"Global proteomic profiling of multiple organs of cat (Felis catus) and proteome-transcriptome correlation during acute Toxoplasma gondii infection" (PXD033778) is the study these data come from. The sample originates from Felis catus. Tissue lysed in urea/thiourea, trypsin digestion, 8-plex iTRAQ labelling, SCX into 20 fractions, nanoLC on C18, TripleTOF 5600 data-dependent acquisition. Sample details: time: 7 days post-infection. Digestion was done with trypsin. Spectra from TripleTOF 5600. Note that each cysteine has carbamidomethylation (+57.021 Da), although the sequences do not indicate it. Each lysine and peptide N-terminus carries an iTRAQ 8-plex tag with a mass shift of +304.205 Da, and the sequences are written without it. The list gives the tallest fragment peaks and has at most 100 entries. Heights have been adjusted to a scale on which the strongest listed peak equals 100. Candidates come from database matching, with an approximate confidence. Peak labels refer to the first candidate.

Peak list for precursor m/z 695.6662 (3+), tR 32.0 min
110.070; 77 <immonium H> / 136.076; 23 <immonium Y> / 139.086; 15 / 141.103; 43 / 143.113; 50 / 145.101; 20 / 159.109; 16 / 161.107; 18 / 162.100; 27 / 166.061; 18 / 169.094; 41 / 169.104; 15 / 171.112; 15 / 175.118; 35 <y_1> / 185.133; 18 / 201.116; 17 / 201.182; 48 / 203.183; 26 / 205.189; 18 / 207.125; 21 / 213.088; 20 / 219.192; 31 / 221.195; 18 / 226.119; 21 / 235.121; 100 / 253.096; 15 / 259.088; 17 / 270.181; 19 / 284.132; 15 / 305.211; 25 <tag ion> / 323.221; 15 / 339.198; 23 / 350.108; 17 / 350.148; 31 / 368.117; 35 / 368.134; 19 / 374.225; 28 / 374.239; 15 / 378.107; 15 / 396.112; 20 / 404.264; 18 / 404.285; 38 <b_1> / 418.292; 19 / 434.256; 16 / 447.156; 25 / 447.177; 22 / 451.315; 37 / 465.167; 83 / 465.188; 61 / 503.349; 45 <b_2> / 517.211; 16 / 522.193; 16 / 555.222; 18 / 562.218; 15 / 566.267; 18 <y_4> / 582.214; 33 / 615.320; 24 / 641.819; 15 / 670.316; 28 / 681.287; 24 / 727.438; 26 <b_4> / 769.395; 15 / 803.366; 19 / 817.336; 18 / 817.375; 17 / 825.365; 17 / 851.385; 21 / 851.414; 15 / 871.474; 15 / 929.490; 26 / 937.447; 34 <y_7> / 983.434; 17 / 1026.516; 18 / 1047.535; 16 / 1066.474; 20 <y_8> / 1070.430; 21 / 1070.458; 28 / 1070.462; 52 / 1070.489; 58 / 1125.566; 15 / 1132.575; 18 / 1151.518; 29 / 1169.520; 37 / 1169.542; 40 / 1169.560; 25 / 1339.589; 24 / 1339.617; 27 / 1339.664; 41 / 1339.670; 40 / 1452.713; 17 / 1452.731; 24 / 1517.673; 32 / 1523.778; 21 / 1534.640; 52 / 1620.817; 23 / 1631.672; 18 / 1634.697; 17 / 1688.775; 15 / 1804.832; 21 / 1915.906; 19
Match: VVHSYEELEENYNR
P(correct): 0.90
Precursor error: -16.8 ppm
Explained intensity: 13%
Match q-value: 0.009
From protein: pyruvate carboxylase (PC, A0ABI8ASF2)
Location: 271-284
Taxon: Felis catus
Precursor neutral mass: 2083.977 Da